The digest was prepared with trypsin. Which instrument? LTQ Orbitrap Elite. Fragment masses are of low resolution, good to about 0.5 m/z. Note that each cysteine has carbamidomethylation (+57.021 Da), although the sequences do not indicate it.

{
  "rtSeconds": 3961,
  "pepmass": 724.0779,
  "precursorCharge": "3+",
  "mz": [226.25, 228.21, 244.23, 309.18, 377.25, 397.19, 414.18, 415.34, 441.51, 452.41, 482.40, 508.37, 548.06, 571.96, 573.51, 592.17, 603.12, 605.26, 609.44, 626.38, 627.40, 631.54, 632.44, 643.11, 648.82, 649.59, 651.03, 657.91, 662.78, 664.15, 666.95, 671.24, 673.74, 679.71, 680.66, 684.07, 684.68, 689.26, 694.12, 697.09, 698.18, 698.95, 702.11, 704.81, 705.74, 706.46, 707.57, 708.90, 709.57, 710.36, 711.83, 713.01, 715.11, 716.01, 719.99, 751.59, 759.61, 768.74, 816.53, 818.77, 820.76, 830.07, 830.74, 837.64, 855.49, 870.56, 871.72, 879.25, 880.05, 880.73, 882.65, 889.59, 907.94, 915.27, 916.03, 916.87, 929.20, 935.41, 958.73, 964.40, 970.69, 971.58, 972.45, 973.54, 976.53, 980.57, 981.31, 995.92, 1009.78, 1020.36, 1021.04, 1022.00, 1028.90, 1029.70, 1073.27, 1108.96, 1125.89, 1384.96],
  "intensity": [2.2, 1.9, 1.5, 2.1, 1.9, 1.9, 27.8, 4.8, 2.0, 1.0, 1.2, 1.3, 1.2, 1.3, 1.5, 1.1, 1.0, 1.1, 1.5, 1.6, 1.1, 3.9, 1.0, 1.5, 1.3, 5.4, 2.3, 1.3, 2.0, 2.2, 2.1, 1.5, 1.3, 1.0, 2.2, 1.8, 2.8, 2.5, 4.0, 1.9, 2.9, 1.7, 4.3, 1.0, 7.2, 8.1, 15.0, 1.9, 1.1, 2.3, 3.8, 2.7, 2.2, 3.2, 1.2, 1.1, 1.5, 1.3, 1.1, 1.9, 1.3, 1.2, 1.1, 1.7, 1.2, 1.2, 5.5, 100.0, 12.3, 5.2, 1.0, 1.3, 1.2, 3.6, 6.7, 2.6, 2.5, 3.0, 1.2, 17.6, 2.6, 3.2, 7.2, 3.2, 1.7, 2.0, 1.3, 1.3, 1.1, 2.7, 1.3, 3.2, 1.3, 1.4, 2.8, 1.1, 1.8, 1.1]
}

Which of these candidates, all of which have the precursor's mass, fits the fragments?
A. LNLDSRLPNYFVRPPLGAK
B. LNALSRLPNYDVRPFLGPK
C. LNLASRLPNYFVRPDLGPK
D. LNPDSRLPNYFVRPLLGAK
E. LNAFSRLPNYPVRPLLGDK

C.

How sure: confident
Marked peaks: 226.25 y2-H2O+, 414.18 y4+, 415.34 y4+ isotope, 441.51 y8++, 702.11 y12++, 879.25 b15++, 964.40 b17++